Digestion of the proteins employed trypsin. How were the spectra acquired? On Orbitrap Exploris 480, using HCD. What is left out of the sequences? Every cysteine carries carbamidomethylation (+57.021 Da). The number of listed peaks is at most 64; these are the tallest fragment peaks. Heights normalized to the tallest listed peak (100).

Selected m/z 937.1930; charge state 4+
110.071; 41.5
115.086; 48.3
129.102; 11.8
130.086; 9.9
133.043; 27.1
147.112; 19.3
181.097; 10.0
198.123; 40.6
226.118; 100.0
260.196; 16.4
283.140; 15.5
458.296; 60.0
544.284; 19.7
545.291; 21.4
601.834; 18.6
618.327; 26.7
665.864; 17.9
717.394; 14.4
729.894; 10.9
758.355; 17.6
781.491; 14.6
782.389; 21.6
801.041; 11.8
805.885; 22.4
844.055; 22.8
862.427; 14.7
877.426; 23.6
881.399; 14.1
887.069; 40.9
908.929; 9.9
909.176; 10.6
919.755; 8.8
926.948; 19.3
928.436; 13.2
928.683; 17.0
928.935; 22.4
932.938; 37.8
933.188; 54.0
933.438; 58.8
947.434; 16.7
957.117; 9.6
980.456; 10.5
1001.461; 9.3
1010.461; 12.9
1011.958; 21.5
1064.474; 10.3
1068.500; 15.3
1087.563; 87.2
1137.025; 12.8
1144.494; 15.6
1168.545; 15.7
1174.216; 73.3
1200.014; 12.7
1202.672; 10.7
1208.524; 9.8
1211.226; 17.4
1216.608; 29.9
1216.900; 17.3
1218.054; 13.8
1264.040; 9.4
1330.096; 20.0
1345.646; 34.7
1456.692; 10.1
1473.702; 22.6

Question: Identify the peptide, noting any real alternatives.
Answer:
1) SQGPQQRPPLLQQCCN[Deamidated]ELHQEEPLCVCPTLK (prob. 99%)

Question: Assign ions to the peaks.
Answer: Imm-H = 110.071, y1-H2O = 129.102, y1-NH3 = 130.086, Imm-C(cam) = 133.043, y1 = 147.112, int(PQ-CO) = 198.123, int(PQ) = 226.118, y2 = 260.196, int(QGP) = 283.140, y4 = 458.296, y9 2+ = 544.284, b10 2+ = 545.291, b11 2+ = 601.834, y5 = 618.327, b12 2+ = 665.864, y6 = 717.394, b13 2+ = 729.894, b19 3+ = 758.355, b7 = 782.389, b20 3+ = 801.041, y13 2+ = 805.885, b21 3+ = 844.055, y14 2+ = 862.427, y7 = 877.426, b22 3+ = 887.069, y15 2+ = 926.948, parent-NH3 4+ = 932.938, parent-NH3 4+ iso1 = 933.188, parent-NH3 4+ iso2 = 933.438, b16 2+ = 947.434, b24 3+ = 957.117, b25 3+ = 1010.461, b17 2+ = 1011.958, y17 2+ = 1064.474, b18 2+ = 1068.500, y9 = 1087.563, b19 2+ = 1137.025, y18 2+ = 1144.494, y19-NH3 2+ = 1200.014, b11 = 1202.672, y19 2+ = 1208.524, y10 = 1216.608, y20-NH3 2+ = 1264.040, b22 2+ = 1330.096, y11 = 1345.646, y12 = 1473.702

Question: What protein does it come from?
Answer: Napin large chain L1C=CALMODULIN antagonist/calcium-dependent protein kinase substrate (Q9S9E8, Brassica napus), residues 1 to 31; the same sequence is also encoded elsewhere (other genes: 1).